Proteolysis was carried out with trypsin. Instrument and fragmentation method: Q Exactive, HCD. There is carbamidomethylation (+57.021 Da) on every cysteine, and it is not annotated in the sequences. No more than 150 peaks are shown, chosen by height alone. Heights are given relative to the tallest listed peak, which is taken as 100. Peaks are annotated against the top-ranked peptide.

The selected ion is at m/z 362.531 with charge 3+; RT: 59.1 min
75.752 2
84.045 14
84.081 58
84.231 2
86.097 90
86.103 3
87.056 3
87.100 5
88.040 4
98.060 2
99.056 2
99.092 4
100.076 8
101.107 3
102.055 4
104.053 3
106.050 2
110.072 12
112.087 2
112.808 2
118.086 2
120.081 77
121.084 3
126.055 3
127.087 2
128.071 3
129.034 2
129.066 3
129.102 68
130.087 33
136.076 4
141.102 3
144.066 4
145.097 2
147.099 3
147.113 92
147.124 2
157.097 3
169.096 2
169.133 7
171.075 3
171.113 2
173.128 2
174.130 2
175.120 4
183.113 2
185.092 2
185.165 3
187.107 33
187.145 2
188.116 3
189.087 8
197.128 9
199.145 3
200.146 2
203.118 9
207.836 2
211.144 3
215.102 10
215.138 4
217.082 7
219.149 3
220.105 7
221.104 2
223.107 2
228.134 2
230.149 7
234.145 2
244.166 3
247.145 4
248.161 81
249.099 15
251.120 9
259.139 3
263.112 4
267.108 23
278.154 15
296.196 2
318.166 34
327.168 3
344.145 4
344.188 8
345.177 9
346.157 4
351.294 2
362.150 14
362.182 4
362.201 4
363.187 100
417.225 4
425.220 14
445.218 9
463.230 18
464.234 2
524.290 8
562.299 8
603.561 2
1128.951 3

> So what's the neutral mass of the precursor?
The calculation (m/z − 1.00728) × 3 returns 1084.571 Da.

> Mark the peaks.
84.045,immonium E-18
84.081,immonium K-17
101.107,immonium K
102.055,a1
104.053,immonium M
110.072,immonium H
120.081,immonium F
121.084,immonium F isotope
129.102,y1-18
130.087,y1-17
147.113,y1
249.099,b2-18
267.108,b2
278.154,y2
296.196,internal PVV
425.220,y3
445.218,b4-18
463.230,b4
464.234,b4 isotope
524.290,y4
562.299,b5

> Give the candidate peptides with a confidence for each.
EHPVVVFMK, probability 99%

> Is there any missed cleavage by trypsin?
Missed cleavages: none.

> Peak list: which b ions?
b2, b4 and b5.

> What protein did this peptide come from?
Glutaredoxin-related protein 5, mitochondrial (GLRX5, A0A674GGC7), residues 56 to 64 (not unique: other genes encoding it, 2).

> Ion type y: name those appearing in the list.
y1, y2, y3 and y4.